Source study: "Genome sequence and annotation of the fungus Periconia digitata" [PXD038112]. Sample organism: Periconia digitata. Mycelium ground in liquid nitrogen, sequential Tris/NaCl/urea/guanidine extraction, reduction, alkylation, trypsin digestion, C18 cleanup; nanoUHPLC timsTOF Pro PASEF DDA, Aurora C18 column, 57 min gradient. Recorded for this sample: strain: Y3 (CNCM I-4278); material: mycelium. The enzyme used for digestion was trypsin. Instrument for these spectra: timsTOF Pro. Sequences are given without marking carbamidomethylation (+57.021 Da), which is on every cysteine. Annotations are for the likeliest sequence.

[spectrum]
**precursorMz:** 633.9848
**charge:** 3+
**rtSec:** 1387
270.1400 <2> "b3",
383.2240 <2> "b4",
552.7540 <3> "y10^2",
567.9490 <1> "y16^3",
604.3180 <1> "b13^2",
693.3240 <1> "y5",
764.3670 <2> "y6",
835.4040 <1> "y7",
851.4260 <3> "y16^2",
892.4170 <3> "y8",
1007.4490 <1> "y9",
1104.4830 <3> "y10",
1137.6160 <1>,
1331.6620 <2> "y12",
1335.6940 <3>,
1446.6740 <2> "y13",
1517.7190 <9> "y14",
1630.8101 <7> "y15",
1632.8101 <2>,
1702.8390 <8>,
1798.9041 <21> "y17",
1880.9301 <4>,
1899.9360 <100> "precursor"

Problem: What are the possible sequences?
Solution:
* TPALADVKPDGAAEFNQR (very strong, 99%)